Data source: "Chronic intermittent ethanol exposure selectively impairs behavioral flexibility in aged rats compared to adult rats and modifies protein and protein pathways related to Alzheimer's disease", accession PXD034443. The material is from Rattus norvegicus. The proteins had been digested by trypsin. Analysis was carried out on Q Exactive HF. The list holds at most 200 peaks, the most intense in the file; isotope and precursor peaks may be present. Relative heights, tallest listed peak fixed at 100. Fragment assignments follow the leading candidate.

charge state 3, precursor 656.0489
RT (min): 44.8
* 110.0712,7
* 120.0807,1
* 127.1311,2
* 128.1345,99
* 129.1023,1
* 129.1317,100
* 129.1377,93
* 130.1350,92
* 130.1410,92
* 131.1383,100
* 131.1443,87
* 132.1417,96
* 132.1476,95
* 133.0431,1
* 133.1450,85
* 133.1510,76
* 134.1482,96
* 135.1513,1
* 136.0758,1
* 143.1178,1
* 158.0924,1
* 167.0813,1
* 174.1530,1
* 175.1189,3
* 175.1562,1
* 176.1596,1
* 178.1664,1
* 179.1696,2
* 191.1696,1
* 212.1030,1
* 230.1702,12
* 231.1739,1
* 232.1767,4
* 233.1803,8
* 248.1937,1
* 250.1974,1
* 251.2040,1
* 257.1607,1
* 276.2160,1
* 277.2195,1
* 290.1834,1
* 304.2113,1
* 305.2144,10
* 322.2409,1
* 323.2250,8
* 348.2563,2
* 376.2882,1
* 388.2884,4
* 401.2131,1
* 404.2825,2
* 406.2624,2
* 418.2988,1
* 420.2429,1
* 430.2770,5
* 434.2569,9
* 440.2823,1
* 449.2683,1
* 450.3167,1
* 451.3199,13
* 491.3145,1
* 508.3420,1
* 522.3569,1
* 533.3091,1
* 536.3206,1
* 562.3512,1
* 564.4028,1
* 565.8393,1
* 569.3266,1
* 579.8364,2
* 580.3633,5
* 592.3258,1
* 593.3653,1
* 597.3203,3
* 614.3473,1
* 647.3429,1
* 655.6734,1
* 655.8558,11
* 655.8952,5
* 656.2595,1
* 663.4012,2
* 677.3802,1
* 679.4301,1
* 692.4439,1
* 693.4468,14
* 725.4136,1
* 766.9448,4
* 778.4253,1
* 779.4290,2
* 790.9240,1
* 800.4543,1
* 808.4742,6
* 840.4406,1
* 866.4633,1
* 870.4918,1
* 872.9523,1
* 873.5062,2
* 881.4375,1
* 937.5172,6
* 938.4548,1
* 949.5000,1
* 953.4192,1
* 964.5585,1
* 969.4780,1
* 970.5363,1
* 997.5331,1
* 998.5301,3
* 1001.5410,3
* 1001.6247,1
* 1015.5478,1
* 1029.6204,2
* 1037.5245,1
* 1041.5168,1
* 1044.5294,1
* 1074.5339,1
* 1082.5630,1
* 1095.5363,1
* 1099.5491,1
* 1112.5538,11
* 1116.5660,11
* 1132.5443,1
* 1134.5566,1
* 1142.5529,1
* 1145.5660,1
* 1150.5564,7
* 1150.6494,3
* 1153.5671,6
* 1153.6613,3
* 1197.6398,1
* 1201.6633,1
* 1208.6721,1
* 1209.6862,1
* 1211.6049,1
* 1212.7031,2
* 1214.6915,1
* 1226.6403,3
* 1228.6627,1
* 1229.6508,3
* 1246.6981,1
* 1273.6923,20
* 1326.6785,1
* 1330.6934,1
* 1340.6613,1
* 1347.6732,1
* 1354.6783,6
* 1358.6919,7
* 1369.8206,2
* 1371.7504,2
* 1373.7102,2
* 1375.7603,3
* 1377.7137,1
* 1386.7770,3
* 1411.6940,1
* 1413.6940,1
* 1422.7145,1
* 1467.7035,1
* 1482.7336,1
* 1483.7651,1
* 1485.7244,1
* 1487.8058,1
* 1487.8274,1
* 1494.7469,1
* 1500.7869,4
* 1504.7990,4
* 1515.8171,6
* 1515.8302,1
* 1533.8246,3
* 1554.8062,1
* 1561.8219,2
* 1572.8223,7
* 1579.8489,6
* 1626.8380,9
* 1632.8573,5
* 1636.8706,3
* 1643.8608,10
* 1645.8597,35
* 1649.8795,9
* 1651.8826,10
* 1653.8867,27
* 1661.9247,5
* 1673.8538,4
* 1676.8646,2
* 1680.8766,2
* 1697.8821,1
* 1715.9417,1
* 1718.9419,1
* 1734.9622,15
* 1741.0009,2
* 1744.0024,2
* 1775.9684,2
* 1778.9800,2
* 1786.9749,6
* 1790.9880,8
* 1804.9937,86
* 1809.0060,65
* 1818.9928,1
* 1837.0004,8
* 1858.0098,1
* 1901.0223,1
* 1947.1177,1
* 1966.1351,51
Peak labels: 451.3199 -> y1 +K[TMTpro]; 580.3633 -> y2 +E; 693.4468 -> y3 +L; 808.4742 -> y4 +D; 937.5172 -> y5 +E; 1369.8206 -> y6 +K[TMTpro]; 766.9448 -> y7^2 +Y; 434.2569 -> b1 +[TMTpro]-E; 597.3203 -> b2 +Y; 1029.6204 -> b3 +K[TMTpro]; 579.8364 -> b4^2 +E; 1273.6923 -> b5 +D; 1386.7770 -> b6 +L; 1515.8171 -> b7 +E; 562.3512 -> y2-H2O; 406.2624 -> a1; 569.3266 -> a2; 1001.6247 -> a3; 1487.8274 -> a7; 1966.1351 -> p; 136.0758 -> Imm-Y; 305.2144 -> whole tag; 127.1311 -> reporter ion; 128.1345 -> reporter ion; 129.1317 -> reporter ion; 129.1377 -> reporter ion; 130.1350 -> reporter ion; 130.1410 -> reporter ion; 131.1383 -> reporter ion; 131.1443 -> reporter ion; 132.1417 -> reporter ion; 132.1476 -> reporter ion; 133.1450 -> reporter ion; 133.1510 -> reporter ion; 134.1482 -> reporter ion; 135.1513 -> reporter ion
Putative peptide: [TMTpro]-EYK[TMTpro]EDLEK[TMTpro]
Confidence: 90%
Alternatives: n/a
Formula: C70[13C]21H147N13[15N]6O27
Monoisotopic mass: 1965.1240 Da
Intensity explained: 69%